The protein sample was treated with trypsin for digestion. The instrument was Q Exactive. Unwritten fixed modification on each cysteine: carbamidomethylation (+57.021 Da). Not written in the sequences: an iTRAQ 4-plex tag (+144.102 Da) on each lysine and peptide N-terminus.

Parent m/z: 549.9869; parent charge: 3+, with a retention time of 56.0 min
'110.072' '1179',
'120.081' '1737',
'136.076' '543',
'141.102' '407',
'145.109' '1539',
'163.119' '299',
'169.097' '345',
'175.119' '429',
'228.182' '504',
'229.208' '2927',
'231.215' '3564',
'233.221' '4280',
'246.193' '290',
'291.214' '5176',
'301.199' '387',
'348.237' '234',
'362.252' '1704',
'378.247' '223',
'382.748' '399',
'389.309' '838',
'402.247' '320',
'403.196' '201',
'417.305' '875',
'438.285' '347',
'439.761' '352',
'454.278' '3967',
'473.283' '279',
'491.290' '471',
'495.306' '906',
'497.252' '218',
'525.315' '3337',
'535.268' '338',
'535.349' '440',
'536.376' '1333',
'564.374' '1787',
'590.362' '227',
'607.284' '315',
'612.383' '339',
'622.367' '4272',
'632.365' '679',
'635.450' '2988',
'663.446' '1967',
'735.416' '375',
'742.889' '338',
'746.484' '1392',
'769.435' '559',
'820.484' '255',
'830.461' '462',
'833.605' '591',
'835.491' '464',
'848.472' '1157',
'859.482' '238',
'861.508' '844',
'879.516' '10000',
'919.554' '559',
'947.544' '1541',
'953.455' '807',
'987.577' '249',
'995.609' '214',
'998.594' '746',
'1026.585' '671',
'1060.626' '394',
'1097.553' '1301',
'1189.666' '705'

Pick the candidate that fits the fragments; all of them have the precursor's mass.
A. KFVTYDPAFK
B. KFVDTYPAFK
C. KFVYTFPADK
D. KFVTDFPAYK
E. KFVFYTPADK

D

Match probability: 99%
Assignments:
120.081: F immonium
136.076: Y immonium
141.102: internal PA-CO
145.109: intact tag
169.097: internal PA
291.214: y1
382.748: b4++
389.309: a1
417.305: b1
454.278: y2
525.315: y3
536.376: a2
564.374: b2
622.367: y4
635.450: a3
663.446: b3
746.484: b4-H2O
769.435: y5
861.508: b5-H2O
879.516: b5
998.594: a6
1026.585: b6